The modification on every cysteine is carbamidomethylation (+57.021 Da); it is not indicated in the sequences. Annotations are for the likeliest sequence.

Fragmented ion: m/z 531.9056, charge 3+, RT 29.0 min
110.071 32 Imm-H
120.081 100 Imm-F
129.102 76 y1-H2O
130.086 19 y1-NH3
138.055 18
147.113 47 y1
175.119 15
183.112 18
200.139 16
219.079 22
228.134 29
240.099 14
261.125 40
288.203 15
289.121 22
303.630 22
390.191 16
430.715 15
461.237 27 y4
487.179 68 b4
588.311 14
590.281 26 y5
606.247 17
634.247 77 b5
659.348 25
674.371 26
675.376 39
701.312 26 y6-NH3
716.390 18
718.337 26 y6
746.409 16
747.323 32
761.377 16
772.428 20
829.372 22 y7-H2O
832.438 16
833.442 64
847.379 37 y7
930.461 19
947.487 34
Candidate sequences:
* HM(ox)MAFIEQEANEK | 55%
* HMM(ox)AFIEQEANEK | 45%
The peaks do not settle the modification site.
Precursor neutral mass: 1592.695 Da

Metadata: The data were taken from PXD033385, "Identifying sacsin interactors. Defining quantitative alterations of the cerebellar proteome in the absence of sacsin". Organisms in this study: Homo sapiens and Mus musculus. The protease here was trypsin. Acquired with HCD fragmentation.